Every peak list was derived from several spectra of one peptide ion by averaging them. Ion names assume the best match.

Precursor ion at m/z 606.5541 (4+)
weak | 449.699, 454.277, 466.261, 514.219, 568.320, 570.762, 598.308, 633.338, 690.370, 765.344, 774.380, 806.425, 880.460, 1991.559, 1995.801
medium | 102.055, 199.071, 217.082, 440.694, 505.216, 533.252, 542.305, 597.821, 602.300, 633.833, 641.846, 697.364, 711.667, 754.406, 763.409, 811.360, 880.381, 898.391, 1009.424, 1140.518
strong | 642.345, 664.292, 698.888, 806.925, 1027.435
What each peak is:
- y2 +YK[iTRAQ4plex], 454.277
- y3 +N, 568.320
- y4 +E, 697.364
- y6 2+ +NK[iTRAQ4plex], 542.305
- y8 2+ +AE, 642.345
- y9 2+ +L, 698.888
- y9 3+, 466.261
- y10 2+ +E, 763.409
- y11 2+ +S, 806.925
- y12 2+ +F, 880.460
- b3 +[iTRAQ4plex]-C[Carbamidomethyl]LD, 533.252
- b4 +M, 664.292
- b5 +F, 811.360
- b6 +S, 898.391
- b7 +E, 1027.435
- b8 +L, 1140.518
- y7-H2O 2+, 597.821
- y7-NH3 2+, 598.308
- y8-H2O 2+, 633.338
- y8-NH3 2+, 633.833
- y9-NH3 2+, 690.370
- y10-H2O 2+, 754.406
- b6-H2O, 880.381
- b7-H2O, 1009.424
- precursor-NH3 4+, 602.300
- internal-SE-H2O, 199.071
- internal-SE, 217.082
- immonium E, 102.055
Candidate: [iTRAQ4plex]-C[Carbamidomethyl]LDMFSELAENK[iTRAQ4plex]ENYK[iTRAQ4plex] (confidence 99%)
Modified residues: an iTRAQ 4-plex tag on the N-terminus, carbamidomethylation on C1, an iTRAQ 4-plex tag on K12 and an iTRAQ 4-plex tag on K16; Formula: C97[13C]9H167N24[15N]3O33S2; Matched intensity: 87%; Order taken from the database: C1-D3, A9-E10, N11-K12, Y15-K16

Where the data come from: The sample was sourced from Plasmodium falciparum. Fragmented using HCD.